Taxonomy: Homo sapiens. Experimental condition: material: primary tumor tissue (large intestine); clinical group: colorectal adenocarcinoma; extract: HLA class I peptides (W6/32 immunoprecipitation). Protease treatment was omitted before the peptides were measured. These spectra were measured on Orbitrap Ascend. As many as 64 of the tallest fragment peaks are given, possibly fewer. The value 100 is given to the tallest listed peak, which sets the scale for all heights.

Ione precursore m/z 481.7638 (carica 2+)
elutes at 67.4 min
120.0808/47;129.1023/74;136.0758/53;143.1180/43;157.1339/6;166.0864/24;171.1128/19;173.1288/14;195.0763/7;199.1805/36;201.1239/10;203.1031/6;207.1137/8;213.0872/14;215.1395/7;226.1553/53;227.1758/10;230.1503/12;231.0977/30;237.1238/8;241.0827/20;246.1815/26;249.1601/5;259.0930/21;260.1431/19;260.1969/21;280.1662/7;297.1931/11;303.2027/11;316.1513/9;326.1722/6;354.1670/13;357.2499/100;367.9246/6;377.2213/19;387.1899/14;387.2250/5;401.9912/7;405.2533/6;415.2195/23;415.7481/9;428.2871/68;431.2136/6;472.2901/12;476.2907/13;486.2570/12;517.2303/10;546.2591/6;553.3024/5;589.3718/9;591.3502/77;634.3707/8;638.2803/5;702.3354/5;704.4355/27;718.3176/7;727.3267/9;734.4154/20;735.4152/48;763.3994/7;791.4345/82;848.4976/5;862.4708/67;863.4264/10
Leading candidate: EEIYAPKL
Reliability: very high
Mods: none
Theoretical neutral mass: 961.5120 Da
Mass error: +1.0 ppm
Matched intensity: 33%
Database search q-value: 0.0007
Protein's organism: Homo sapiens
Observed mass: 961.513 Da
Interpreted peaks: 136.0758 (immonium Y), 231.0977 (a2), 241.0827 (b2-H2O), 259.0930 (b2), 260.1969 (y2), 297.1931 (APK internal), 354.1670 (b3-H2O), 357.2499 (y3), 428.2871 (y4), 517.2303 (b4-H2O), 591.3502 (y5), 704.4355 (y6)
Probable second peptide in the scan: VASDLVMKV/2 at m/z 481.27, with 171.1128 (b2), 246.1815 (y2), 377.2213 (y3), 476.2907 (y4), 486.2570 (b5), 589.3718 (y5), 791.4345 (y7), 862.4708 (y8)